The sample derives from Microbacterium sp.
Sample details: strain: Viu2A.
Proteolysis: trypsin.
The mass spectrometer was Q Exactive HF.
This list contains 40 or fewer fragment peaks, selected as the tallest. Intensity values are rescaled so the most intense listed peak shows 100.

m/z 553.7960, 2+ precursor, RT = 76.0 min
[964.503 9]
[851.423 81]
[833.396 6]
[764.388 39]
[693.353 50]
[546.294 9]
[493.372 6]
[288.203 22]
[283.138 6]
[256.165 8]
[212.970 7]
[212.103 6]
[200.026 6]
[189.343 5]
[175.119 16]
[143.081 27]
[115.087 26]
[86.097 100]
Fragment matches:
175.119  y1
288.203  y2
546.294  y4
693.353  y5
764.388  y6
851.423  y7
964.503  y8
143.081  b2
256.165  b3
115.087  a2
86.097  imm L/I
Top candidate: AALSAFEELR
Confidence in the match: near certain
Close rivals: none
Modifications: none
Elemental formula: C49H79N13O16
Calculated mass: 1105.5768 Da
Precursor error: +0.6 ppm